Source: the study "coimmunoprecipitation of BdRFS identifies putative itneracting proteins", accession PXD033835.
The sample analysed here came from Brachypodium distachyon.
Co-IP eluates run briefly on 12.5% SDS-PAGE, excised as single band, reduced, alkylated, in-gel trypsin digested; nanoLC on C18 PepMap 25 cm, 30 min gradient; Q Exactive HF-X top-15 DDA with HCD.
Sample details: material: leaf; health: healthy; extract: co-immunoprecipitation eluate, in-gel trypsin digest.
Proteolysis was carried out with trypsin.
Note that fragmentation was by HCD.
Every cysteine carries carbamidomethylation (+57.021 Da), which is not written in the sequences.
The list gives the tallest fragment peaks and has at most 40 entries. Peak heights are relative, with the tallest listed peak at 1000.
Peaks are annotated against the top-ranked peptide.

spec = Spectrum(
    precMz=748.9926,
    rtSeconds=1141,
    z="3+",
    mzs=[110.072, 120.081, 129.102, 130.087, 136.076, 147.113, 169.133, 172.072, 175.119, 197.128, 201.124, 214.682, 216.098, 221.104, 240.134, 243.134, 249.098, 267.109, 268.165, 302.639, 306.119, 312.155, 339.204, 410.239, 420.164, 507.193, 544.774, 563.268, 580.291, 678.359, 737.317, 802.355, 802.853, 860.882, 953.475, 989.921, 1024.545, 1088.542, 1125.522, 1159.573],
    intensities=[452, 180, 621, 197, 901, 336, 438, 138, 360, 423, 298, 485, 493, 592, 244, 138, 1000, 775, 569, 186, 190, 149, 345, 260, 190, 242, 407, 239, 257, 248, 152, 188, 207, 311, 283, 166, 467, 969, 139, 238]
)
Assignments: H immonium (110.072) | y1-H2O (129.102) | y1-NH3 (130.087) | Y immonium (136.076) | y1 (147.113) | b2-H2O (249.098) | b2 (267.109) | b3-H2O (306.119) | b4-H2O (420.164) | b5-H2O (507.193) | y4 (563.268) | y13++ (860.882) | y16++ (989.921) | y8 (1125.522)
Best match: EHGNSPGYYDGRYWT[Dehydrated]M[Oxidation]WK (prob. 0.30)
Precursor neutral mass: 2243.956 Da